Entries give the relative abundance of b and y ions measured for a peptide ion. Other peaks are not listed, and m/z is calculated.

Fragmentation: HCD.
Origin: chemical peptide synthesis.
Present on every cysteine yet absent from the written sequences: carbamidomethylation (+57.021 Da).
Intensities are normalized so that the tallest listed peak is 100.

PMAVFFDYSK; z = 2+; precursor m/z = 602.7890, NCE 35
{147.113, 32%} <y1>|{229.101, 96%} <b2>|{234.145, 38%} <y2>
{300.138, 100%} <b3>|{397.208, 55%} <y3>|{399.206, 20%} <b4>
{512.235, 35%} <y4>|{546.274, 8%} <b5>|{659.304, 38%} <y5>
{693.343, 3%} <b6>|{806.372, 58%} <y6>|{808.370, 6%} <b7>
{905.440, 28%} <y7>|{976.477, 69%} <y8>|{1107.518, 33%} <y9>

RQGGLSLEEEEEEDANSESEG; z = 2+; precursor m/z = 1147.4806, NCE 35
{285.167, 25%} <b2>|{292.114, 14%} <y3>|{399.210, 16%} <b4>
{512.294, 37%} <b5>|{599.326, 38%} <b6>|{712.410, 57%} <b7>
{841.453, 100%} <b8>|{970.495, 85%} <b9>|{1099.538, 56%} <b10>
{1228.580, 50%} <b11>|{1357.623, 27%} <b12>|{1486.666, 26%} <b13>
{1601.693, 53%} <b14>|{1786.773, 13%} <b16>

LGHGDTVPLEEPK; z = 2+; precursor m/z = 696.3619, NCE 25
{147.113, 2%} <y1>|{244.166, 31%} <y2>|{308.172, 22%} <b3>
{365.193, 5%} <b4>|{373.208, 4%} <y3>|{480.220, 6%} <b5>
{502.251, 2%} <y4>|{581.268, 4%} <b6>|{611.309, 100%} <y11 2+>
{639.820, 22%} <y12 2+>|{680.336, 23%} <b7>|{712.388, 33%} <y6>
{811.456, 3%} <y7>|{912.504, 8%} <y8>|{1019.516, 6%} <b10>
{1027.531, 10%} <y9>|{1084.552, 37%} <y10>|{1148.558, 21%} <b11>

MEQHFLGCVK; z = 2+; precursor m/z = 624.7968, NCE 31
{147.113, 54%} <y1>|{246.181, 19%} <y2>|{261.090, 27%} <b2>
{389.149, 24%} <b3>|{406.212, 8%} <y3>|{430.726, 35%} <y7 2+>
{463.233, 53%} <y4>|{494.755, 19%} <y8 2+>|{526.208, 28%} <b4>
{559.277, 15%} <y9 2+>|{576.317, 59%} <y5>|{673.276, 25%} <b5>
{723.386, 100%} <y6>|{786.360, 20%} <b6>|{843.382, 14%} <b7>
{860.445, 83%} <y7>|{988.503, 17%} <y8>|{1003.412, 24%} <b8>
{1102.481, 6%} <b9>

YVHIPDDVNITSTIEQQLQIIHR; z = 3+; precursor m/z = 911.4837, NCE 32
{175.119, 21%} <y1>|{312.178, 23%} <y2>|{400.198, 100%} <b3>
{425.262, 20%} <y3>|{513.282, 25%} <b4>|{527.254, 11%} <b9 2+>
{538.346, 13%} <y4>|{666.405, 16%} <y5>|{779.489, 15%} <y6>
{840.389, 5%} <b7>|{907.547, 11%} <y7>|{1035.606, 13%} <y8>
{1053.500, 16%} <b9>|{1110.585, 10%} <y19 2+>|{1164.648, 33%} <y9>
{1378.780, 7%} <y11>|{1465.812, 10%} <y12>|{1566.860, 14%} <y13>

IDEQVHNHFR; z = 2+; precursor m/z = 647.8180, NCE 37
{175.119, 26%} <y1>|{229.118, 36%} <b2>|{322.187, 24%} <y2>
{355.678, 21%} <y5 2+>|{358.161, 17%} <b3>|{405.212, 8%} <y6 2+>
{459.246, 29%} <y3>|{469.241, 3%} <y7 2+>|{486.219, 11%} <b4>
{487.228, 2%} <b8 2+>|{533.763, 8%} <y8 2+>|{573.289, 60%} <y4>
{585.288, 2%} <b5>|{591.276, 13%} <y9 2+>|{710.348, 100%} <y5>
{722.347, 5%} <b6>|{809.417, 42%} <y6>|{937.475, 13%} <y7>
{1066.518, 12%} <y8>|{1181.545, 16%} <y9>

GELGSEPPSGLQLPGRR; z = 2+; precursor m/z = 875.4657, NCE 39
{175.119, 82%} <y1>|{187.071, 30%} <b2>|{300.155, 11%} <b3>
{357.177, 6%} <b4>|{485.294, 16%} <y4>|{492.291, 4%} <y9 2+>
{540.817, 31%} <y10 2+>|{589.344, 100%} <y11 2+>|{725.892, 6%} <y14 2+>
{726.437, 6%} <y6>|{782.434, 14%} <y15 2+>|{896.542, 5%} <y8>
{983.574, 6%} <y9>|{1080.627, 17%} <y10>|{1177.680, 26%} <y11>

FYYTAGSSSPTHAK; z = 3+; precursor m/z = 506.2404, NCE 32
{147.113, 9%} <y1>|{218.150, 14%} <y2>|{277.158, 33%} <y5 2+>
{311.139, 49%} <b2>|{320.674, 10%} <y6 2+>|{355.209, 25%} <y3>
{364.190, 3%} <y7 2+>|{407.706, 7%} <y8 2+>|{436.217, 13%} <y9 2+>
{456.257, 15%} <y4>|{471.736, 18%} <y10 2+>|{474.202, 7%} <b3>
{522.259, 19%} <y11 2+>|{553.309, 100%} <y5>|{575.250, 6%} <b4>
{603.791, 13%} <y12 2+>|{640.341, 41%} <y6>|{646.287, 3%} <b5>
{703.309, 3%} <b6>|{727.373, 39%} <y7>|{790.341, 1%} <b7>
{814.405, 24%} <y8>|{871.427, 70%} <y9>|{942.464, 64%} <y10>
{1043.512, 22%} <y11>|{1206.575, 1%} <y12>

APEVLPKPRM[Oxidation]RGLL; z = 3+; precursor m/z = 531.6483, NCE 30
{132.102, 21%} <y1>|{169.097, 16%} <b2>|{298.140, 26%} <b3>
{397.208, 7%} <b4>|{542.326, 49%} <y9 2+>|{598.868, 37%} <y10 2+>
{648.403, 70%} <y11 2+>|{712.924, 100%} <y12 2+>|{761.445, 24%} <y6>
{761.450, 24%} <y13 2+>

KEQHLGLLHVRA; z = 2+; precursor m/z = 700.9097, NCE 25
{246.156, 11%} <y2>|{345.224, 13%} <y3>|{386.203, 13%} <b3>
{482.283, 27%} <y4>|{523.262, 31%} <b4>|{572.341, 41%} <y10 2+>
{595.367, 21%} <y5>|{636.346, 51%} <b5>|{636.862, 48%} <y11 2+>
{656.386, 37%} <b11 2+>|{708.452, 13%} <y6>|{765.473, 100%} <y7>
{806.452, 14%} <b7>|{878.557, 49%} <y8>|{919.536, 14%} <b8>
{1056.595, 9%} <b9>|{1143.675, 15%} <y10>|{1155.663, 6%} <b10>

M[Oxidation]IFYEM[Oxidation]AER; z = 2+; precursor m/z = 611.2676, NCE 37
{175.119, 100%} <y1>|{261.127, 88%} <b2>|{304.162, 17%} <y2>
{375.199, 38%} <y3>|{407.674, 1%} <y6 2+>|{408.195, 75%} <b3>
{522.234, 35%} <y4>|{537.750, 4%} <y8 2+>|{571.258, 3%} <b4>
{651.277, 57%} <y5>|{700.301, 1%} <b5>|{814.340, 78%} <y6>
{961.408, 81%} <y7>|{1074.492, 7%} <y8>

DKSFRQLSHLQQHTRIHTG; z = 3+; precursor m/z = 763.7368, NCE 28
{177.087, 1%} <y2>|{314.146, 2%} <y3>|{539.281, 2%} <y9 2+>
{550.286, 4%} <b9 2+>|{583.331, 1%} <y5>|{595.823, 2%} <y10 2+>
{606.828, 5%} <b10 2+>|{670.857, 5%} <b11 2+>|{684.379, 2%} <y6>
{734.886, 4%} <b12 2+>|{764.411, 100%} <y13 2+>|{803.416, 2%} <b13 2+>
{821.438, 4%} <y7>|{931.990, 2%} <b15 2+>|{949.496, 3%} <y8>
{1023.541, 1%} <y17 2+>|{1057.062, 1%} <b17 2+>|{1077.555, 3%} <y9>
{1099.564, 1%} <b9>|{1212.648, 1%} <b10>